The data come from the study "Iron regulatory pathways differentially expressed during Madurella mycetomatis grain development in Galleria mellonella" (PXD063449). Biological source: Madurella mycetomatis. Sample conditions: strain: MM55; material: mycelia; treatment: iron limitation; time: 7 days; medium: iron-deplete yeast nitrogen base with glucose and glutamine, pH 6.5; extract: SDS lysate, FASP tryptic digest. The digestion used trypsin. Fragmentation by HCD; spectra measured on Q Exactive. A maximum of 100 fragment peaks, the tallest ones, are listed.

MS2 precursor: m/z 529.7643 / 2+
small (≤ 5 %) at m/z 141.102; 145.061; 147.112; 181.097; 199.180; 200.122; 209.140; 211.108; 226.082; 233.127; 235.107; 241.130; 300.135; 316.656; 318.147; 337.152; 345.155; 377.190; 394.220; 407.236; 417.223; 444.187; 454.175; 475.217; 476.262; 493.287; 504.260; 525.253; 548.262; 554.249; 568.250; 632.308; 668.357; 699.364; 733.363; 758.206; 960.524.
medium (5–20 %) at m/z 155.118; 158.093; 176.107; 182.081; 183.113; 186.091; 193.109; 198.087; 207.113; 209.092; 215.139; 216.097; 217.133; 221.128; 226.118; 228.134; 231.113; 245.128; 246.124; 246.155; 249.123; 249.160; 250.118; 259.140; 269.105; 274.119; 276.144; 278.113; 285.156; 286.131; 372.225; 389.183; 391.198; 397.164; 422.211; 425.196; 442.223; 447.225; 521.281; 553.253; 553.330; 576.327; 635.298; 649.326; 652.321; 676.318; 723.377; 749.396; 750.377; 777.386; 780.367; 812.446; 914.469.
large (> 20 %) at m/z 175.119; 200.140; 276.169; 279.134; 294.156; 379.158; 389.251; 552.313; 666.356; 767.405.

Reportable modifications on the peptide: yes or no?
None.

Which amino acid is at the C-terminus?
R, that is, arginine.

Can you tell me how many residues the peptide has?
It contains 9 residues.

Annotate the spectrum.
y1 +R	175.119
y2 +T	276.169
y3 +I	389.251
y4 +Y	552.313
y5 +N	666.356
y6 +T	767.405
y7 +F	914.469
b2 +GS	145.061
y1-NH3	158.093
y2-NH3	259.140
y3-NH3	372.225
y5-NH3	649.326
y6-H2O	749.396
y6-NH3	750.377
b3-H2O	274.119
internal NYI	391.198

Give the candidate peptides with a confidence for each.
GSFTNYITR (very strong)

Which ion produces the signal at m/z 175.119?
m/z 175.119 is labelled y1, which refers to the last residue (R), charge 1+.